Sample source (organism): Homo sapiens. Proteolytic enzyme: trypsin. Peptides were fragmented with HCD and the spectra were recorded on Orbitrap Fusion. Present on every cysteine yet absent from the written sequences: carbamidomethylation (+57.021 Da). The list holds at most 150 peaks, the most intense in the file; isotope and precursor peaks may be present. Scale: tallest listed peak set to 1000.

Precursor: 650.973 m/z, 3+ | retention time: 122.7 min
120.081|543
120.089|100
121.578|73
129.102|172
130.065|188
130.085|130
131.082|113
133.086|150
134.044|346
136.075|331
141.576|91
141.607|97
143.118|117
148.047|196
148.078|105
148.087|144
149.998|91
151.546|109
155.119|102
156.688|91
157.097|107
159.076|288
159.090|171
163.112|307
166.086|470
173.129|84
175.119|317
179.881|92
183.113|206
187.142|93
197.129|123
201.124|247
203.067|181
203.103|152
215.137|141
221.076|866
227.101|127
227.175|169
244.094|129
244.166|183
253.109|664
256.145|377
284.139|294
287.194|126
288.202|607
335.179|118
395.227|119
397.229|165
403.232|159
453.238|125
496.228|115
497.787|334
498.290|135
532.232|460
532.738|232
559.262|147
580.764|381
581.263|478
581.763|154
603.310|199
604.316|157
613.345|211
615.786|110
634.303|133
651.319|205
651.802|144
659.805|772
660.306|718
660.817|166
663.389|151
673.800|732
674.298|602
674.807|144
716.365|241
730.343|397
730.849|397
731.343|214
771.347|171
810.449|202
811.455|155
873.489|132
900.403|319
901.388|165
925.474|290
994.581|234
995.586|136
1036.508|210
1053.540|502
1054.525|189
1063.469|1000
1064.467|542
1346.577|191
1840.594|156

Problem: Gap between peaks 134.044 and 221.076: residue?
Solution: It works out to 87.032, which fits serine (S) (residue mass 87.032).

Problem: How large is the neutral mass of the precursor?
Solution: Applying (m/z − 1.00728) × 3 yields 1949.897 Da.

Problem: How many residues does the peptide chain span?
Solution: 16 residues in total.

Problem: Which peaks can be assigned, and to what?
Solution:
ion	m/z
y1+	134.044
y2+	221.076
b2+	203.103
b5+	634.303
b6+	771.347
b7+	900.403
b8+	1063.469
b8++	532.232
b9++	580.764
b10+	1346.577
b10++	673.800
b11++	730.343
y2-H2O+	203.067
immonium F	120.081
immonium Y	136.075
immonium W	159.090
b8++ isotope	532.738
b9++ isotope	581.263
b9++ 2nd isotope	581.763
b10++ isotope	674.298
b11++ isotope	730.849
b8+ isotope	1064.467

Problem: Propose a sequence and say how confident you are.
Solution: TTFFHHEYPWILSASD (99%)

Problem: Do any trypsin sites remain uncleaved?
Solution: Zero.

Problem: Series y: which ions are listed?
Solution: y1 and y2.

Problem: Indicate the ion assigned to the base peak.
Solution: m/z 1063.469, ion b8+, the first 8 residues (TTFFHHEY), charge 1+.